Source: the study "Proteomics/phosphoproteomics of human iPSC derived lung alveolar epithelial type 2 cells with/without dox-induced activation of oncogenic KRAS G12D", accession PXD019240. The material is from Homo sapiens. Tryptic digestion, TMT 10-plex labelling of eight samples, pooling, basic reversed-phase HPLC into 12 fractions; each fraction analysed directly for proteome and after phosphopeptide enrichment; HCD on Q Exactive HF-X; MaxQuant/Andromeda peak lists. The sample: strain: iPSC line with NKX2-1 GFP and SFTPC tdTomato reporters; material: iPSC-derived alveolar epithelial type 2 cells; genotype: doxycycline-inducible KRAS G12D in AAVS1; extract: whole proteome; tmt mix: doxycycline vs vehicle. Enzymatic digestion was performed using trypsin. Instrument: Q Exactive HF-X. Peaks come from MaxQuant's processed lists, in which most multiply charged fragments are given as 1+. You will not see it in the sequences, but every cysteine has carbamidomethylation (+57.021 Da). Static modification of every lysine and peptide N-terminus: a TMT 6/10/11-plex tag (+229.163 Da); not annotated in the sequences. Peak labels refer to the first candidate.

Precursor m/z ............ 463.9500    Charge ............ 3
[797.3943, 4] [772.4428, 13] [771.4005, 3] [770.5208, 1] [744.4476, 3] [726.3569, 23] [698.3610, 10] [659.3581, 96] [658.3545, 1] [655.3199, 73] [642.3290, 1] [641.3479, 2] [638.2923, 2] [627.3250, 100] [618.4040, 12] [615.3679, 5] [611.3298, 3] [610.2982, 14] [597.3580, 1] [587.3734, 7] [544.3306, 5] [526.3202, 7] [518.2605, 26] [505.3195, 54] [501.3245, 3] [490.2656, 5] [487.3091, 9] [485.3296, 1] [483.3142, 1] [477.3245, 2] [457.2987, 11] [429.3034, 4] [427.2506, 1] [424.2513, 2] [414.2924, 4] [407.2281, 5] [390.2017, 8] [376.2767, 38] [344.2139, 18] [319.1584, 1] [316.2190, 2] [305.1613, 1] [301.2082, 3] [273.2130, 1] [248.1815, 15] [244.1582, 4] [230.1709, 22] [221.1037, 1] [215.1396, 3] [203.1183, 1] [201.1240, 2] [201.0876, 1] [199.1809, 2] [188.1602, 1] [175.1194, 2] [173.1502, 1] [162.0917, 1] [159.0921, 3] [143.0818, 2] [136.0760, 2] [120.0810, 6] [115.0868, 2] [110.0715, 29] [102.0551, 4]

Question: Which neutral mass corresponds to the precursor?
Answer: Result 1388.828 Da; calc: (m/z − 1.00728) × 3.

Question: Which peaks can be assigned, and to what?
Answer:
m/z 376.2767: y1 +K
m/z 505.3195: y2 +E
m/z 618.4040: y3 +L
m/z 344.2139: b1 +N
m/z 457.2987: b2 +L
m/z 544.3306: b3 +S
m/z 659.3581: b4 +D
m/z 772.4428: b5 +L
m/z 487.3091: y2-H2O
m/z 244.1582: y2-H2O++
m/z 526.3202: b3-H2O
m/z 641.3479: b4-H2O
m/z 642.3290: b4-NH3
m/z 316.2190: a1
m/z 429.3034: a2
m/z 744.4476: a5
m/z 102.0551: Imm-E
m/z 230.1709: tag ion

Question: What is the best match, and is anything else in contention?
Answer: NLSDLLEK [high, 99%]

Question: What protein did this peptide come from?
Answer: Protein O-glucosyltransferase 2 (POGLUT2, Q6UW63), residues 414 to 421 (shared; other genes: 1).

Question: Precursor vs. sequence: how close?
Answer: The error is +0.1 ppm, given a calculated m/z of 463.9500.